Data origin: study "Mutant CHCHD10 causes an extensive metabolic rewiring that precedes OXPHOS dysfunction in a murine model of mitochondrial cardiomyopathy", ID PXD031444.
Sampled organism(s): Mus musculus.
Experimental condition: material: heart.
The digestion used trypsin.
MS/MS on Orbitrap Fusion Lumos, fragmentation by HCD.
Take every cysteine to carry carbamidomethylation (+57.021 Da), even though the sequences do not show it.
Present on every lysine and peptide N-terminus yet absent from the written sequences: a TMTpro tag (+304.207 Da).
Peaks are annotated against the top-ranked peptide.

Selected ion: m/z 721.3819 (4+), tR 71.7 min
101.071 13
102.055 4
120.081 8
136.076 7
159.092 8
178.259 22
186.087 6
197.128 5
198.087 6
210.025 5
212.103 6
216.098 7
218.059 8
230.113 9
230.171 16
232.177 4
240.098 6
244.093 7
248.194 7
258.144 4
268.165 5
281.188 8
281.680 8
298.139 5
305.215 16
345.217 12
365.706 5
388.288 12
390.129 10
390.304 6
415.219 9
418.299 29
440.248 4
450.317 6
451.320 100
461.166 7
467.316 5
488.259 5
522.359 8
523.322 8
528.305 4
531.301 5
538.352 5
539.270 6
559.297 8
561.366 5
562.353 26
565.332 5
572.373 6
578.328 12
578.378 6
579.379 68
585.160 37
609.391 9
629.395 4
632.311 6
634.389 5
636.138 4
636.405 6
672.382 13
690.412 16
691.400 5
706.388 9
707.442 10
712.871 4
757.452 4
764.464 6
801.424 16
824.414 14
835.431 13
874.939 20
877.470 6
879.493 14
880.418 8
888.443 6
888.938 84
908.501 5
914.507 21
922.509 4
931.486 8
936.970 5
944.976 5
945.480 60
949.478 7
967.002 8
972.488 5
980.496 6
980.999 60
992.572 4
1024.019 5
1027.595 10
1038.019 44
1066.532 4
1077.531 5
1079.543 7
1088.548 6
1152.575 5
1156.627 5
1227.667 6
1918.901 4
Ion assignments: y(1) +K (451.320), y(2) +Q (579.379), y(3) +Q (707.442), b(1) +L (418.299), b(2) +C (578.328), b(3) +Q (706.388), b(4) +E (835.431), b(5) +N (949.478), b(6) +Q (1077.531), b(10)++ (824.414), b(11)++ +E (888.938), b(12)++ +L (945.480), b(13)++ +A (980.999), b(14)++ +N (1038.019), b(15)++ +T (1088.548), b(16)++ +Q (1152.575), y(2)-H2O (561.366), y(2)-NH3 (562.353), y(2)-NH3++ (281.680), y(3)-NH3 (690.412), b(11)-NH3++ (880.418), b(12)-NH3++ (936.970), b(13)-NH3++ (972.488), b(15)-H2O++ (1079.543), a(1) (390.304), AN internal (186.087), NT-H2O internal (198.087), TQ-H2O internal (212.103), NT internal (216.098), TQ internal (230.113), EN internal (244.093), immonium Q (101.071), immonium E (102.055), immonium W (159.092), tag ion (305.215)
Possible sequences:
1. LCQENQWLRDELANTQQK (high)
Theoretical neutral mass: 2881.5002 Da; Intensity explained: 58%; Residues whose order the peaks leave open: W7-D10